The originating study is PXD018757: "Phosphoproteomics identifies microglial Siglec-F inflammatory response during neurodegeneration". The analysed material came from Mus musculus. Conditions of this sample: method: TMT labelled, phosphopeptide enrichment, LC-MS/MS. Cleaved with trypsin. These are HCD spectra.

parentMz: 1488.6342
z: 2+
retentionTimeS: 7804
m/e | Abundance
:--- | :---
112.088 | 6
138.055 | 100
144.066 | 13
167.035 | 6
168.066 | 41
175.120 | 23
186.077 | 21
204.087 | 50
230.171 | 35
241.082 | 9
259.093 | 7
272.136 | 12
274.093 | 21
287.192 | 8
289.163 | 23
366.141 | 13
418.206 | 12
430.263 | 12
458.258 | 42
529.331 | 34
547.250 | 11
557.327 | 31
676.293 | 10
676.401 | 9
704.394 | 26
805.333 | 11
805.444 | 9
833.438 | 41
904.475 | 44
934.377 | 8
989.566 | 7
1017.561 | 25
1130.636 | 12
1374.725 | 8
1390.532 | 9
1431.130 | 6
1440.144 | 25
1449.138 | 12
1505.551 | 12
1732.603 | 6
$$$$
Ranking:
* [+229.1629]-GGNVFEALIQDDS[+79.9663]EEEEEEEENR | 0.99
Chemical formula: C116[13C]4H184N30[15N]O55P | Monoisotopic mass: 2975.2396 Da | Intensity explained: 60% | Bonds covered: 15 of 22 | Order not shown by the fragments: G2-N3, Q10-E16
Marked peaks: 112.088 = immonium R-NH3 | 175.120 = y1 | 230.171 = whole tag | 241.082 = int. EE-H2O | 259.093 = int. EE | 272.136 = y2-NH3 | 287.192 = b1 | 289.163 = y2 | 418.206 = y3 | 430.263 = a3 | 458.258 = b3 | 529.331 = a4 | 547.250 = y4 | 557.327 = b4 | 676.293 = y5 | 676.401 = a5 | 704.394 = b5 | 805.333 = y6 | 805.444 = a6 | 833.438 = b6 | 904.475 = b7 | 934.377 = y7 | 989.566 = a8 | 1017.561 = b8 | 1130.636 = b9 | 1390.532 = y11-H3PO4 | 1505.551 = y12-H3PO4